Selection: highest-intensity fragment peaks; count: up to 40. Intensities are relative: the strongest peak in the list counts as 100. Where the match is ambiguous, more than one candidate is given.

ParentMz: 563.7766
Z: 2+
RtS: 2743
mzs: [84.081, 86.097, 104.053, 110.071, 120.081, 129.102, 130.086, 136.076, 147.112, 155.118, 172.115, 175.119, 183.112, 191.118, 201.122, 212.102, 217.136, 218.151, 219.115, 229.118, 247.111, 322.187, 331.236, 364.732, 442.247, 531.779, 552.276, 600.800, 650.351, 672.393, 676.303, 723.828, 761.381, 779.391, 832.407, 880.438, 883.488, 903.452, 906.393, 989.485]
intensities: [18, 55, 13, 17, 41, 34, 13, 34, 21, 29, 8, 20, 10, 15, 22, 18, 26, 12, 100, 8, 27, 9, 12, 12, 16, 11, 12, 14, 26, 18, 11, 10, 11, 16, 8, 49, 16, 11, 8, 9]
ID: M(ox)VTEGFDLAK
Probability: 99%
Modifications: oxidation on M1 | Formula: C49H79N11O17S | Theoretical neutral mass: 1125.5376 Da | Mass error: +0.9 ppm | Intensity explained: 61% | Cleavages seen: 6 of 9 | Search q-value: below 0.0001 | Precursor neutral mass: 1125.539 Da
Fragment matches:
147.112 y1
218.151 y2
331.236 y3
650.351 y6
779.391 y7
880.438 y8
247.111 b2
129.102 y1-H2O
130.086 y1-NH3
201.122 y2-NH3
761.381 y7-H2O
183.112 b2-CH4SO
219.115 a2
531.779 precursor-CH4SO++
229.118 internal DL
84.081 imm. K-NH3
86.097 imm. L/I
104.053 imm. M
120.081 imm. F

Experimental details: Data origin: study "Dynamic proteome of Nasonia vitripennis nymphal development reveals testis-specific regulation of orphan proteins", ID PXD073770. The sample under study is from Nasonia vitripennis. The digesting enzyme was trypsin. Analysis was carried out on Q Exactive HF.